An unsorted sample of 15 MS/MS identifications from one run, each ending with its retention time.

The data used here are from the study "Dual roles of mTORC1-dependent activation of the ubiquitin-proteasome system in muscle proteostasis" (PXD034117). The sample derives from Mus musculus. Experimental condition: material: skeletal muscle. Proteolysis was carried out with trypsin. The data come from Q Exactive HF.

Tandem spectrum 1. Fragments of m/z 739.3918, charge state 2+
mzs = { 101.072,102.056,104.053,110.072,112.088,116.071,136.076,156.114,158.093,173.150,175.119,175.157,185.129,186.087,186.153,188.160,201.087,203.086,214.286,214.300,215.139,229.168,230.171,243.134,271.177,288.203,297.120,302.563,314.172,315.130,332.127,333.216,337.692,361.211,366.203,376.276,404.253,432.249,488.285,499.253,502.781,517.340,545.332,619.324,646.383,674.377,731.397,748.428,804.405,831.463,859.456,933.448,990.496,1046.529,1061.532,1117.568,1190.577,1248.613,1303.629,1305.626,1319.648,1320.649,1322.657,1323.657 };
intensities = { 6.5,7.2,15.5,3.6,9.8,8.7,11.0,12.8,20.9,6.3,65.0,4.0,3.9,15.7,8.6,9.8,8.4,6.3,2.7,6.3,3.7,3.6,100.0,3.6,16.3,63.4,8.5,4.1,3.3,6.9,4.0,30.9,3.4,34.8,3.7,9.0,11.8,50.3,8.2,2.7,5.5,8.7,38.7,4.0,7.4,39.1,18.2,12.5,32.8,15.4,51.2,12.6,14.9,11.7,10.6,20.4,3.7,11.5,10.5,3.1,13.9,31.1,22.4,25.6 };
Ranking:
#1 (+229.16)-MALEGQMAELR: 99%
Ion assignments: 175.12 = y1 | 288.20 = y2 | 488.29 = y4 | 619.32 = y5 | 804.41 = y7 | 933.45 = y8 | 1046.53 = y9 | 1117.57 = y10 | 361.21 = b1 | 432.25 = b2 | 545.33 = b3 | 674.38 = b4 | 731.40 = b5 | 859.46 = b6 | 990.50 = b7 | 1061.53 = b8 | 1190.58 = b9 | 158.09 = y1-NH3 | 271.18 = y2-NH3 | 333.22 = a1 | 404.25 = a2 | 517.34 = a3 | 646.38 = a4 | 831.46 = a6 | 185.13 = internal AL | 186.09 = internal GQ | 201.09 = internal AE | 203.09 = internal MA | 215.14 = internal LE-CO | 243.13 = internal LE | 297.12 = internal EGQ-H2O | 314.17 = internal ALE | 315.13 = internal EGQ | 332.13 = internal MAE | 101.07 = immonium Q | 102.06 = immonium E | 104.05 = immonium M | 112.09 = immonium R-NH3 | 230.17 = cleaved tag
Elution time: 57.5 minutes

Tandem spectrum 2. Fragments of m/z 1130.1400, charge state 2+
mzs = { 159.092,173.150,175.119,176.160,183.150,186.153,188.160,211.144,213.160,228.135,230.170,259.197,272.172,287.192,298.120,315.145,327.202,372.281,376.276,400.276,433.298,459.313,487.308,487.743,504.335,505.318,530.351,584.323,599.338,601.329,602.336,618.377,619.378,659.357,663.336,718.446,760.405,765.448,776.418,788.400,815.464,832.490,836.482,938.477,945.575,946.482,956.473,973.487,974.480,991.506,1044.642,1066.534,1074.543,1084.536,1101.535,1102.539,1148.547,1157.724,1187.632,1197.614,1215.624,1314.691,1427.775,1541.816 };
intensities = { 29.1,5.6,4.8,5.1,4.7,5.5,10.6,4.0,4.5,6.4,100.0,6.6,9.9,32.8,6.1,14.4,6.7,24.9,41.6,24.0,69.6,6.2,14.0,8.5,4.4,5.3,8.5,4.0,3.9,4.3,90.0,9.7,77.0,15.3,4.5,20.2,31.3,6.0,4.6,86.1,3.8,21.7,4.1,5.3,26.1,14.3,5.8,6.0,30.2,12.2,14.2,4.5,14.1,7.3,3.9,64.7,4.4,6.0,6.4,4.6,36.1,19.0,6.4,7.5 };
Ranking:
#1 (+229.16)-GLSDGEWQLVLNVWGK(+229.16): 99%
Ion assignments: 376.28 = y1 | 433.30 = y2 | 619.38 = y3 | 718.45 = y4 | 832.49 = y5 | 945.58 = y6 | 1044.64 = y7 | 1157.72 = y8 | 287.19 = b1 | 400.28 = b2 | 487.31 = b3 | 602.34 = b4 | 659.36 = b5 | 788.40 = b6 | 974.48 = b7 | 1102.54 = b8 | 1215.62 = b9 | 1314.69 = b10 | 1427.78 = b11 | 1541.82 = b12 | 815.46 = y5-NH3 | 584.32 = b4-H2O | 956.47 = b7-H2O | 1084.54 = b8-H2O | 1197.61 = b9-H2O | 259.20 = a1 | 372.28 = a2 | 459.31 = a3 | 760.41 = a6 | 946.48 = a7 | 1074.54 = a8 | 1187.63 = a9 | 213.16 = internal LV | 228.14 = internal LN | 315.15 = internal WQ | 327.20 = internal VLN | 159.09 = immonium W | 230.17 = cleaved tag
Elution time: 92.0 minutes

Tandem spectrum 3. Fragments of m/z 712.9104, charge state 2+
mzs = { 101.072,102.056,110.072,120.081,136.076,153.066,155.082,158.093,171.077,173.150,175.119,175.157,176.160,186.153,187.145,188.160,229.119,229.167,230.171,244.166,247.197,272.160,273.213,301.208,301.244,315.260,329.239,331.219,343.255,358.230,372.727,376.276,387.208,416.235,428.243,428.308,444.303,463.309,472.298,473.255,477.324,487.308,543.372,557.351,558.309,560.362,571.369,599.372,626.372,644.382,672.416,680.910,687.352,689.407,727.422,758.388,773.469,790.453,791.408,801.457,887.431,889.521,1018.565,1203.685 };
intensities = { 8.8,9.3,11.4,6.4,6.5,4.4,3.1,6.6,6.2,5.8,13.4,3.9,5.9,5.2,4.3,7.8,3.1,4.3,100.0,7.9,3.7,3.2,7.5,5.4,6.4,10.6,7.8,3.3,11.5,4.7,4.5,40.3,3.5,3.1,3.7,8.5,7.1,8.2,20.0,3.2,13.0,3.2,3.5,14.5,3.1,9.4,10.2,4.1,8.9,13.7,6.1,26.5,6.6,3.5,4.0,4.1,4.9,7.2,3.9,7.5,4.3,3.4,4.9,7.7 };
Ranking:
#1 (+229.16)-LEVTEM(+15.99)TK(+229.16): 99%
Ion assignments: 376.28 = y1 | 477.32 = y2 | 343.26 = b1 | 472.30 = b2 | 571.37 = b3 | 672.42 = b4 | 801.46 = b5 | 560.36 = y3-CH4SO | 689.41 = y4-CH4SO | 790.45 = y5-CH4SO | 889.52 = y6-CH4SO | 1018.57 = y7-CH4SO | 315.26 = a1 | 444.30 = a2 | 543.37 = a3 | 680.91 = precursor-CH4SO++ | 102.06 = immonium E | 230.17 = cleaved tag
Elution time: 42.7 minutes

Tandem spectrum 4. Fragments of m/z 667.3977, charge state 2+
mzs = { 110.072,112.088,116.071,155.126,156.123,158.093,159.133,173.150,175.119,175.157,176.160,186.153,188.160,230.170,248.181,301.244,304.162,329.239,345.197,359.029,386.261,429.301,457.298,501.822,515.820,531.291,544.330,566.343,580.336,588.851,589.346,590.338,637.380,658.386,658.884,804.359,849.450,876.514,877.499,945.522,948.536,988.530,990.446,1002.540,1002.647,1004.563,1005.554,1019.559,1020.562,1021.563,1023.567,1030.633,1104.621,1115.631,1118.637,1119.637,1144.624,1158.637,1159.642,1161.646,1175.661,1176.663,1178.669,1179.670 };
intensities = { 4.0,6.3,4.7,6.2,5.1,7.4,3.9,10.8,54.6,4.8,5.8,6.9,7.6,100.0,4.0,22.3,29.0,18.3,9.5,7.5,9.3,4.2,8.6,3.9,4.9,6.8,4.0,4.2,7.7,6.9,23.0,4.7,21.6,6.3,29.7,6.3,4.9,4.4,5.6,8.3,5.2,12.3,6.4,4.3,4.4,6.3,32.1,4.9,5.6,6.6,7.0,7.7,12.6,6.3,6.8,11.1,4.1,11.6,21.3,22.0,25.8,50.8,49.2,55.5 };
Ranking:
#1 (+229.16)-VGASK(+229.16)EER: 99%
Ion assignments: 175.12 = y1 | 304.16 = y2 | 877.50 = y5 | 948.54 = y6 | 1005.55 = y7 | 329.24 = b1 | 386.26 = b2 | 457.30 = b3 | 544.33 = b4 | 1030.63 = b6 | 515.82 = b6++ | 580.34 = b7++ | 158.09 = y1-NH3 | 988.53 = y7-NH3 | 301.24 = a1 | 429.30 = a3 | 658.39 = precursor-H2O++ | 658.88 = precursor-NH3++ | 112.09 = immonium R-NH3 | 230.17 = cleaved tag
Elution time: 20.3 minutes

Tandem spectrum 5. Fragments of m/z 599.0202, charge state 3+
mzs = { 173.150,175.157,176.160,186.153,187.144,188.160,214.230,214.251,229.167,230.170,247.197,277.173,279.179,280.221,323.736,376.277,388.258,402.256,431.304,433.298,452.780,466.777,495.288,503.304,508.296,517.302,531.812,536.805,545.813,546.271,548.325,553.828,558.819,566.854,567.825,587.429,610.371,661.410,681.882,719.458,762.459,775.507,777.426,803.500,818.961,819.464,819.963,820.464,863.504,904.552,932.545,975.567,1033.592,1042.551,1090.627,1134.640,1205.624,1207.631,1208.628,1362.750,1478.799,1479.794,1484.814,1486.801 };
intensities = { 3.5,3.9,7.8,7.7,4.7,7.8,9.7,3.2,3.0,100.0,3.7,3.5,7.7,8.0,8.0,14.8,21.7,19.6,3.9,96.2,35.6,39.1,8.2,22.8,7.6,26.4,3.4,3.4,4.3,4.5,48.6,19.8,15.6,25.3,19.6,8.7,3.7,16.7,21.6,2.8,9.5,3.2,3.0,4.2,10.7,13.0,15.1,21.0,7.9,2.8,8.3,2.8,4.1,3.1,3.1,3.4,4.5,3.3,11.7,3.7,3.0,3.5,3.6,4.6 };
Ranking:
#1 (+229.16)-K(+229.16)SEETTIDGK(+229.16): 99%
Ion assignments: 376.28 = y1 | 433.30 = y2 | 548.33 = y3 | 661.41 = y4 | 762.46 = y5 | 863.50 = y6 | 1208.63 = y9 | 587.43 = b1 | 803.50 = b3 | 402.26 = b3++ | 932.55 = b4 | 466.78 = b4++ | 1033.59 = b5 | 517.30 = b5++ | 1134.64 = b6 | 567.83 = b6++ | 1362.75 = b8 | 681.88 = b8++ | 508.30 = b5-H2O++ | 558.82 = b6-H2O++ | 775.51 = a3 | 904.55 = a4 | 230.17 = cleaved tag
Elution time: 26.9 minutes

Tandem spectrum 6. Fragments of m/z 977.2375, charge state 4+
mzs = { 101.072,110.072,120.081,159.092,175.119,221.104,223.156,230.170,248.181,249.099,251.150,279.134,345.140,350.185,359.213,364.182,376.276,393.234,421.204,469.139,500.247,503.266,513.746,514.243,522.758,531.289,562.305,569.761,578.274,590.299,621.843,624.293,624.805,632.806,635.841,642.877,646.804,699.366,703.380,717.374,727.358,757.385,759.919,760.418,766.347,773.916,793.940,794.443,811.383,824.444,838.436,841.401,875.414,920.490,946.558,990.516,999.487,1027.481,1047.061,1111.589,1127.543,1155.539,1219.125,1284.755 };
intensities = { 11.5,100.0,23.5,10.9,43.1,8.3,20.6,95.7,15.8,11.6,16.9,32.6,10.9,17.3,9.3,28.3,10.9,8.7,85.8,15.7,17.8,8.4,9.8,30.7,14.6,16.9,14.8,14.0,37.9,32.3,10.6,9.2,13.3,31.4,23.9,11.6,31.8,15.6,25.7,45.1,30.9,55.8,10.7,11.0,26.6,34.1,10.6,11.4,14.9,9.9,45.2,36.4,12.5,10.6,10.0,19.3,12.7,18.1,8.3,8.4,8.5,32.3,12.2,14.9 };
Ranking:
#1 (+229.16)-EGSSHNWQHITDQIGM(+15.99)FC(+57.02)FTGLK(+229.16)PEQVER: 99%
Ion assignments: 175.12 = y1 | 531.29 = y4 | 757.39 = y6 | 1284.76 = y9 | 642.88 = y9++ | 920.49 = y13++ | 359.21 = b1 | 503.27 = b3 | 590.30 = b4 | 727.36 = b5 | 364.18 = b5++ | 841.40 = b6 | 421.20 = b6++ | 1027.48 = b7 | 514.24 = b7++ | 1155.54 = b8 | 578.27 = b8++ | 646.80 = b9++ | 811.38 = b12++ | 875.41 = b13++ | 838.44 = y12-NH3++ | 569.76 = b8-NH3++ | 562.31 = a4 | 699.37 = a5 | 999.49 = a7 | 1127.54 = a8 | 223.16 = internal HI-CO | 251.15 = internal HI | 345.14 = internal TDQ | 101.07 = immonium Q | 110.07 = immonium H | 120.08 = immonium F | 159.09 = immonium W | 230.17 = cleaved tag
Elution time: 65.2 minutes

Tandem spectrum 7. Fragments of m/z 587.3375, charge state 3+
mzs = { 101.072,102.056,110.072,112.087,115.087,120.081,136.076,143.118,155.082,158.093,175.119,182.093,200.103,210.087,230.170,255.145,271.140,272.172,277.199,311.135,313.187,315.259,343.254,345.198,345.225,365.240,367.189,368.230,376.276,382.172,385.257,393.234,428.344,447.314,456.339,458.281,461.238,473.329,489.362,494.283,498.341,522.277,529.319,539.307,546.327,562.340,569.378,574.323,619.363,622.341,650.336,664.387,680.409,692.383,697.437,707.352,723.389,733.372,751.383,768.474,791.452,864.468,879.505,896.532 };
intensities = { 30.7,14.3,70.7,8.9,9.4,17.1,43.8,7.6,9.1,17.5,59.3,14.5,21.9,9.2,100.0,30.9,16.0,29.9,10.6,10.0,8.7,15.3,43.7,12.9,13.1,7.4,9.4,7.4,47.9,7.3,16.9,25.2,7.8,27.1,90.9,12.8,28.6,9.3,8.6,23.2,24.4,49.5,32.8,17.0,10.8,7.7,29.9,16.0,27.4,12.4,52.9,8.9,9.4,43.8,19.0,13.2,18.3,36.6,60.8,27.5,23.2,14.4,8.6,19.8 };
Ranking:
#1 (+229.16)-YEQTLQAQAILPR: 99%
Ion assignments: 175.12 = y1 | 272.17 = y2 | 385.26 = y3 | 498.34 = y4 | 569.38 = y5 | 697.44 = y6 | 768.47 = y7 | 896.53 = y8 | 393.23 = b1 | 522.28 = b2 | 650.34 = b3 | 751.38 = b4 | 864.47 = b5 | 158.09 = y1-NH3 | 255.15 = y2-NH3 | 368.23 = y3-NH3 | 680.41 = y6-NH3 | 879.51 = y8-NH3 | 733.37 = b4-H2O | 365.24 = a1 | 494.28 = a2 | 622.34 = a3 | 723.39 = a4 | 200.10 = internal QA | 271.14 = internal AQA | 313.19 = internal LQA | 101.07 = immonium Q | 102.06 = immonium E | 112.09 = immonium R-NH3 | 136.08 = immonium Y | 230.17 = cleaved tag
Elution time: 61.5 minutes

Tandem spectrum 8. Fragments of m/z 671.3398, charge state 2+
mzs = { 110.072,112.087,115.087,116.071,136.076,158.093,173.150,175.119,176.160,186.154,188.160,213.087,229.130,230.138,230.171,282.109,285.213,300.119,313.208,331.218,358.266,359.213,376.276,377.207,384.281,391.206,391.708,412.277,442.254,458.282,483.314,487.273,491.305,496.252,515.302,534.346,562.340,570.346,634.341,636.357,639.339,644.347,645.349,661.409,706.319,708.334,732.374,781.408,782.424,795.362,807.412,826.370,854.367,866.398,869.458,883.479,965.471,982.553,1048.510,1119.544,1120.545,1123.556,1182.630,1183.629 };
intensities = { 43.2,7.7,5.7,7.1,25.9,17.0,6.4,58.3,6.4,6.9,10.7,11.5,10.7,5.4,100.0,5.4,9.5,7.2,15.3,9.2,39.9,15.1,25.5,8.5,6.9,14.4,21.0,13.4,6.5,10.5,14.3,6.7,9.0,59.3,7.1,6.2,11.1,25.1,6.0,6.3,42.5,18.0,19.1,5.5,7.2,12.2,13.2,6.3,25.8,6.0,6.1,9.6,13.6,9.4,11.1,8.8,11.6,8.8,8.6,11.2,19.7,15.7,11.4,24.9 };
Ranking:
#1 (+229.16)-M(+15.99)VASPDSYAR: 99%
Ion assignments: 175.12 = y1 | 496.25 = y4 | 708.33 = y6 | 795.36 = y7 | 866.40 = y8 | 965.47 = y9 | 377.21 = b1 | 634.34 = b4 | 158.09 = y1-NH3 | 229.13 = y2-NH3 | 391.21 = y3-H2O | 412.28 = b2-CH4SO | 483.31 = b3-CH4SO | 570.35 = b4-CH4SO | 782.42 = b6-CH4SO | 869.46 = b7-CH4SO | 639.34 = precursor-CH4SO++ | 282.11 = internal SPD-H2O | 300.12 = internal SPD | 112.09 = immonium R-NH3 | 136.08 = immonium Y | 230.17 = cleaved tag
Elution time: 26.0 minutes

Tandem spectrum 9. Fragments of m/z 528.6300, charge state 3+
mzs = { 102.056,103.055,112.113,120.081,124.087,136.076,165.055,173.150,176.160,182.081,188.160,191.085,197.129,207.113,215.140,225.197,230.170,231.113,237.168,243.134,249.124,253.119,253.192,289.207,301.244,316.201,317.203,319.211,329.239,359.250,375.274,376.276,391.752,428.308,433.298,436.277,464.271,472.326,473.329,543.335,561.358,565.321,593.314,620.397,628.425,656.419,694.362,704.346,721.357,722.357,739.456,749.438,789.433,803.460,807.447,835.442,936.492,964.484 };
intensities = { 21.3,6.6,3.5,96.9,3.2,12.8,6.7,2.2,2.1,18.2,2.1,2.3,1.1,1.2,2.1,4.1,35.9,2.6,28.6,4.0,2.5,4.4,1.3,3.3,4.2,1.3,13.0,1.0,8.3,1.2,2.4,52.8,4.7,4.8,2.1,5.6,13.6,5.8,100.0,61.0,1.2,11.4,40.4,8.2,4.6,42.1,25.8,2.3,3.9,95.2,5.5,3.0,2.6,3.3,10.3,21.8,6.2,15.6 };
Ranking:
#1 (+229.16)-SFEELEFPK(+229.16): 99%
Ion assignments: 376.28 = y1 | 473.33 = y2 | 237.17 = y2++ | 620.40 = y3 | 749.44 = y4 | 317.20 = b1 | 464.27 = b2 | 593.31 = b3 | 722.36 = b4 | 835.44 = b5 | 964.48 = b6 | 359.25 = y1-NH3 | 704.35 = b4-H2O | 289.21 = a1 | 436.28 = a2 | 565.32 = a3 | 694.36 = a4 | 807.45 = a5 | 936.49 = a6 | 215.14 = internal EL-CO | 243.13 = internal EL | 102.06 = immonium E | 120.08 = immonium F | 230.17 = cleaved tag
Elution time: 70.2 minutes

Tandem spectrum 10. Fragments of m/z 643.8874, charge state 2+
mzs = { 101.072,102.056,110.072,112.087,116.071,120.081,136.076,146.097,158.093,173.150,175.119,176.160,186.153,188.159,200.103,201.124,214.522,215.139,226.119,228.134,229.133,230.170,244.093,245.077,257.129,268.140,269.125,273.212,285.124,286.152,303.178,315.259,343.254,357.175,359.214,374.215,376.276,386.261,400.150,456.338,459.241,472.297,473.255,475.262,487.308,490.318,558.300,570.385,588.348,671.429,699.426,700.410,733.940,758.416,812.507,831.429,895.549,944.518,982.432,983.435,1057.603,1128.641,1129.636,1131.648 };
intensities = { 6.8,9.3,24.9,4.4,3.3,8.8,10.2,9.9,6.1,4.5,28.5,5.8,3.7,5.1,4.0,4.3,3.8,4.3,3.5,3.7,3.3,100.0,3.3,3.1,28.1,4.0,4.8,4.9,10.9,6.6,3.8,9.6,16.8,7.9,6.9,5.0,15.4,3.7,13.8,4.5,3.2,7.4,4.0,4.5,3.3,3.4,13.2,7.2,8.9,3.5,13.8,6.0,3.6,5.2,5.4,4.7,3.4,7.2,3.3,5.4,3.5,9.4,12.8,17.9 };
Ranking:
#1 (+229.16)-LINELTAQR: 99%
Ion assignments: 175.12 = y1 | 303.18 = y2 | 374.22 = y3 | 475.26 = y4 | 588.35 = y5 | 831.43 = y7 | 944.52 = y8 | 343.25 = b1 | 456.34 = b2 | 570.39 = b3 | 699.43 = b4 | 812.51 = b5 | 158.09 = y1-NH3 | 286.15 = y2-NH3 | 895.55 = b6-H2O | 315.26 = a1 | 671.43 = a4 | 357.18 = internal INE | 101.07 = immonium Q | 102.06 = immonium E | 112.09 = immonium R-NH3 | 230.17 = cleaved tag
Elution time: 57.6 minutes

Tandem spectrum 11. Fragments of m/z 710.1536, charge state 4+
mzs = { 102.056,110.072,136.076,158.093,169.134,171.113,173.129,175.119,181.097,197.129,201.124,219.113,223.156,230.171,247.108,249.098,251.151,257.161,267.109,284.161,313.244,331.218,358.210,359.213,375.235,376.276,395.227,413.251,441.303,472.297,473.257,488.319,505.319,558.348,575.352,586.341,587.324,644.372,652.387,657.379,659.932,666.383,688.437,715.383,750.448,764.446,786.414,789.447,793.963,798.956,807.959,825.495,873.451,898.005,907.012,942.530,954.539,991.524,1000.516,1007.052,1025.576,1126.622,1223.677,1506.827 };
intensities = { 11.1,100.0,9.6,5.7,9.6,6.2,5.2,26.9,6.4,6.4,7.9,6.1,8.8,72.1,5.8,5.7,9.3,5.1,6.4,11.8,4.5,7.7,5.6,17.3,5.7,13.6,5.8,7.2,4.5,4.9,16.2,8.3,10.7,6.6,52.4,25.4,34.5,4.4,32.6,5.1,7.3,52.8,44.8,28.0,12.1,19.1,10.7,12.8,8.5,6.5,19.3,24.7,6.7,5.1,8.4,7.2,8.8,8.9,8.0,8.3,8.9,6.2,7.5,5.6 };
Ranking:
#1 (+229.16)-EGGLEASTK(+229.16)PVSPTAEHLSLTVR: 99%
Ion assignments: 175.12 = y1 | 375.24 = y3 | 488.32 = y4 | 575.35 = y5 | 688.44 = y6 | 825.50 = y7 | 413.25 = y7++ | 954.54 = y8 | 1025.58 = y9 | 1126.62 = y10 | 1223.68 = y11 | 1506.83 = y14 | 359.21 = b1 | 473.26 = b3 | 586.34 = b4 | 715.38 = b5 | 786.41 = b6 | 873.45 = b7 | 666.38 = b9++ | 764.45 = b11++ | 807.96 = b12++ | 907.01 = b14++ | 942.53 = b15++ | 1007.05 = b16++ | 158.09 = y1-NH3 | 257.16 = y2-NH3 | 358.21 = y3-NH3 | 657.38 = b9-H2O++ | 798.96 = b12-H2O++ | 898.01 = b14-H2O++ | 331.22 = a1 | 558.35 = a4 | 169.13 = internal PV-CO | 171.11 = internal GL | 173.13 = internal LS-CO | 197.13 = internal PV | 201.12 = internal LS | 223.16 = internal HL-CO | 249.10 = internal EH-H2O | 251.15 = internal HL | 267.11 = internal EH | 284.16 = internal PVS | 102.06 = immonium E | 110.07 = immonium H | 230.17 = cleaved tag
Elution time: 52.8 minutes

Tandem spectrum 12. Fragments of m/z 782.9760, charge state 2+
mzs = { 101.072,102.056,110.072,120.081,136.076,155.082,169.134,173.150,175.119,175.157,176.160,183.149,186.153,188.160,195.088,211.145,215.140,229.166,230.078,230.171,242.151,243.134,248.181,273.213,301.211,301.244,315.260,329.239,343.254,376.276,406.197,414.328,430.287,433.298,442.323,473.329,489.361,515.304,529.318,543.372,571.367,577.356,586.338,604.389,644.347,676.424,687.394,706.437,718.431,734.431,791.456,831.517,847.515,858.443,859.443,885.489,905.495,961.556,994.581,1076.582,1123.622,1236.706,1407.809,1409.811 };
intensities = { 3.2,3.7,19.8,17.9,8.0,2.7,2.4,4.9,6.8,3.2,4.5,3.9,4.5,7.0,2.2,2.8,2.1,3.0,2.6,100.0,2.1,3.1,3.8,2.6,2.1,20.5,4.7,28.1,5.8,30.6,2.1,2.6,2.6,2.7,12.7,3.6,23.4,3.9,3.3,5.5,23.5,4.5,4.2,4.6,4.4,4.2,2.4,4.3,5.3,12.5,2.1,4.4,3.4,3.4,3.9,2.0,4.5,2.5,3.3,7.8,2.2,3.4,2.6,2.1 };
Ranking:
#1 (+229.16)-VLEYLNDLK(+229.16): 99%
Ion assignments: 376.28 = y1 | 489.36 = y2 | 604.39 = y3 | 718.43 = y4 | 831.52 = y5 | 994.58 = y6 | 1123.62 = y7 | 1236.71 = y8 | 329.24 = b1 | 442.32 = b2 | 571.37 = b3 | 734.43 = b4 | 847.52 = b5 | 961.56 = b6 | 1076.58 = b7 | 301.24 = a1 | 414.33 = a2 | 543.37 = a3 | 706.44 = a4 | 215.14 = internal LE-CO | 230.08 = internal ND | 243.13 = internal LE | 406.20 = internal LEY | 102.06 = immonium E | 136.08 = immonium Y | 230.17 = cleaved tag
Elution time: 81.0 minutes

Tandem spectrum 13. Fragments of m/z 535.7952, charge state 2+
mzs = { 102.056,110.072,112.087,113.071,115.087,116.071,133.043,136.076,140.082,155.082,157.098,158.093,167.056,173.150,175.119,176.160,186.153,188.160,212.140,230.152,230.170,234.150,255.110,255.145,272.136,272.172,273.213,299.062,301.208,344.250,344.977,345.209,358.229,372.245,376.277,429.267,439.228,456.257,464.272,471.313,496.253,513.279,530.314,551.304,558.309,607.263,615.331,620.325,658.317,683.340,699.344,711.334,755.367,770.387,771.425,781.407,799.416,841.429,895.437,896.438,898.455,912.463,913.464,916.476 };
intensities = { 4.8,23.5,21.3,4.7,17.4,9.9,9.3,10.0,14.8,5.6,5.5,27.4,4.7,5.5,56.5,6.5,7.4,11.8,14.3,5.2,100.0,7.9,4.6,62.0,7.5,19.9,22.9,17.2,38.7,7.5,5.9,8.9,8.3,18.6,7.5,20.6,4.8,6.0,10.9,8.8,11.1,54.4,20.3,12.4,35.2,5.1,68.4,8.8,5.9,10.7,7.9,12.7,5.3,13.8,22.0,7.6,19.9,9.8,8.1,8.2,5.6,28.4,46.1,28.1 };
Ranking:
#1 (+229.16)-AAGEGPSPR: 99%
Ion assignments: 175.12 = y1 | 272.17 = y2 | 456.26 = y4 | 513.28 = y5 | 699.34 = y7 | 770.39 = y8 | 301.21 = b1 | 372.25 = b2 | 429.27 = b3 | 558.31 = b4 | 615.33 = b5 | 799.42 = b7 | 158.09 = y1-NH3 | 255.15 = y2-NH3 | 439.23 = y4-NH3 | 496.25 = y5-NH3 | 781.41 = b7-H2O | 273.21 = a1 | 344.25 = a2 | 530.31 = a4 | 771.43 = a7 | 155.08 = internal GP | 102.06 = immonium E | 112.09 = immonium R-NH3 | 230.17 = cleaved tag
Elution time: 17.4 minutes

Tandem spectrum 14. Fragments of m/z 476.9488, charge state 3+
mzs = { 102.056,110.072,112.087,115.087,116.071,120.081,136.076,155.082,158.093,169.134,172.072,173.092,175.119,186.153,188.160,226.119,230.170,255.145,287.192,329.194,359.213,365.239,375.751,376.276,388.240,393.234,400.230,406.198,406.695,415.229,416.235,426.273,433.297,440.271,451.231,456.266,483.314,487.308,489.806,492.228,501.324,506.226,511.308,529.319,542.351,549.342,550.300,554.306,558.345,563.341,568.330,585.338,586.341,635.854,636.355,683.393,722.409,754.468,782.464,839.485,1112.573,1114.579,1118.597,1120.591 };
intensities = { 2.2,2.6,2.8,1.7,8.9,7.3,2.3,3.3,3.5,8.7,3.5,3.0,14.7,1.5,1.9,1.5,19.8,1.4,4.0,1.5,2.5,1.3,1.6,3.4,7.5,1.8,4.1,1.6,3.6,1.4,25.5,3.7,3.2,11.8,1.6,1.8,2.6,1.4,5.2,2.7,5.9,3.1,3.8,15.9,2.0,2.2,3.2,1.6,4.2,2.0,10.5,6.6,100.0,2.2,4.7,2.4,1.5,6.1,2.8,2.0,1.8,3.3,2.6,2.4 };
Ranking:
#1 (+229.16)-YK(+229.16)EVFER: 99%
Ion assignments: 175.12 = y1 | 451.23 = y3 | 226.12 = y3++ | 550.30 = y4 | 393.23 = b1 | 375.75 = b2++ | 440.27 = b3++ | 489.81 = b4++ | 563.34 = b5++ | 158.09 = y1-NH3 | 365.24 = a1 | 102.06 = immonium E | 112.09 = immonium R-NH3 | 120.08 = immonium F | 136.08 = immonium Y | 230.17 = cleaved tag
Elution time: 40.0 minutes

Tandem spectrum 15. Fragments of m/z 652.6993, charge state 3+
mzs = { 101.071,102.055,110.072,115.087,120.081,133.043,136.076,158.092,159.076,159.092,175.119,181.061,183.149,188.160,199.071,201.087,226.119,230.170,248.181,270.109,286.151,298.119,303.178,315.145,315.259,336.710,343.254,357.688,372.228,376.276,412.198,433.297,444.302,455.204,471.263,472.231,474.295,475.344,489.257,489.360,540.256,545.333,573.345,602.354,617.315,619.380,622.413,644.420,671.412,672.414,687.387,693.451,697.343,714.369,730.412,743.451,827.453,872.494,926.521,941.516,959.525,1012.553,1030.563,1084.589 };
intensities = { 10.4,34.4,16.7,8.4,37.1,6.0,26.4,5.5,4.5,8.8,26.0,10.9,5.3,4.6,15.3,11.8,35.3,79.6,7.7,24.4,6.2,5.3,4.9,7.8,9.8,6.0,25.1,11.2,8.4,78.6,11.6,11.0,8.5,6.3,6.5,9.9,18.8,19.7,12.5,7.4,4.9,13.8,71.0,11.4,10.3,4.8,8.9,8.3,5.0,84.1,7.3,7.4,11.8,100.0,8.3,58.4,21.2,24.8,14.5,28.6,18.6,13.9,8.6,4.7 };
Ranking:
#1 (+229.16)-LTEVAESAVIPQWQR: 99%
Ion assignments: 175.12 = y1 | 303.18 = y2 | 489.26 = y3 | 617.32 = y4 | 714.37 = y5 | 357.69 = y5++ | 827.45 = y6 | 926.52 = y7 | 1084.59 = y9 | 343.25 = b1 | 444.30 = b2 | 573.35 = b3 | 672.41 = b4 | 743.45 = b5 | 872.49 = b6 | 959.53 = b7 | 1030.56 = b8 | 158.09 = y1-NH3 | 286.15 = y2-NH3 | 472.23 = y3-NH3 | 697.34 = y5-NH3 | 941.52 = b7-H2O | 1012.55 = b8-H2O | 315.26 = a1 | 644.42 = a4 | 159.08 = internal SA | 201.09 = internal AE | 226.12 = internal PQ | 315.15 = internal QW | 412.20 = internal PQW | 540.26 = internal PQWQ | 101.07 = immonium Q | 102.06 = immonium E | 159.09 = immonium W | 230.17 = cleaved tag
Elution time: 74.7 minutes